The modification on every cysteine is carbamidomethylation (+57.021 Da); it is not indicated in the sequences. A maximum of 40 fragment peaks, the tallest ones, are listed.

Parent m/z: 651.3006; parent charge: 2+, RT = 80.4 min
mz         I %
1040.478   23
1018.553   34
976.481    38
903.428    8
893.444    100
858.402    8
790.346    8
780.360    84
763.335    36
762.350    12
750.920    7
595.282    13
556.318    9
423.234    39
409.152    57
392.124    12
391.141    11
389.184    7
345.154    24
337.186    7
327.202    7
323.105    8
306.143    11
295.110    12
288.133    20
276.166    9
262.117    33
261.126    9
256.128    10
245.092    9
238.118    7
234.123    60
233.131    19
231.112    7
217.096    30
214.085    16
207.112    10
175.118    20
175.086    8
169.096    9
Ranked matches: {"NFM[Oxidation]IQGGDFTR": "near certain"}
PTMs: oxidation on M3; Calculated monoisotopic mass: 1300.5870 Da; Precursor mass error: -0.3 ppm; Intensity explained: 74%; Backbone bonds with an ion: 7 of 10; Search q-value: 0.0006
Peaks accounted for: 175.118 is y(1) | 233.131 is int(M[Oxidation]I-CO) | 234.123 is a(2) | 245.092 is b(2)-NH3 | 261.126 is int(M[Oxidation]I) | 262.117 is b(2) | 276.166 is y(2) | 295.110 is int(FM[Oxidation]) | 345.154 is b(3)-CH4SO | 389.184 is int(M[Oxidation]IQ) | 391.141 is b(3)-H2O | 392.124 is b(3)-NH3 | 409.152 is b(3) | 423.234 is y(3) | 595.282 is y(5) | 762.350 is y(7)-H2O | 763.335 is y(7)-NH3 | 780.360 is y(7) | 893.444 is y(8) | 976.481 is y(9)-CH4SO | 1040.478 is y(9)

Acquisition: Peptides were produced with trypsin as the protease. Acquisition details: instrument Q Exactive, fragmentation HCD.